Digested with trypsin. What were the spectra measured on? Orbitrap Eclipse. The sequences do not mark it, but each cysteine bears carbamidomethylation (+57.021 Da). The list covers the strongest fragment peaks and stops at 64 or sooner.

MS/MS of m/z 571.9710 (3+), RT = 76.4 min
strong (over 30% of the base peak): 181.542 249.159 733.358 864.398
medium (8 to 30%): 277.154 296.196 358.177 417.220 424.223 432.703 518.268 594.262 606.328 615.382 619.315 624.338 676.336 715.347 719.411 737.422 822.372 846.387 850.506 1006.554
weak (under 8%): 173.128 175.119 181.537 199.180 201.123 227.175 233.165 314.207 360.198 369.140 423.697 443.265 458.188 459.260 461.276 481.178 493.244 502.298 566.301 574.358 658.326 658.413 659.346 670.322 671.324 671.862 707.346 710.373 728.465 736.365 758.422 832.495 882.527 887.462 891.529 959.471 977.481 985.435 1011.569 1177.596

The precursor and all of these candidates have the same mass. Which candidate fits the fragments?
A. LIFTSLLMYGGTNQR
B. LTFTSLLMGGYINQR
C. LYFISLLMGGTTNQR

C.

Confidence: high
Peak identities: {"733.358": "y7+", "864.398": "y8+", "249.159": "a2+", "676.336": "y6+", "277.154": "b2+", "715.347": "y7-H2O+", "518.268": "y4+", "737.422": "b6+", "719.411": "b6-H2O+", "850.506": "b7+", "846.387": "y8-H2O+", "606.328": "b5-H2O+", "424.223": "b3+", "358.177": "y7-H2O++", "432.703": "y8++", "624.338": "b5+", "619.315": "y5+", "417.220": "y3+", "296.196": "internal ISL-H2O", "314.207": "internal ISL", "977.481": "y9+", "1177.596": "y11+", "201.123": "internal IS", "710.373": "y13-H2O++", "461.276": "internal FISL", "423.697": "y8-H2O++", "658.326": "y6-H2O+", "832.495": "b7-H2O+", "199.180": "internal LL-CO", "175.119": "y1+", "959.471": "y9-H2O+", "173.128": "internal IS-CO", "566.301": "precursor-NH3+++", "227.175": "internal LL"}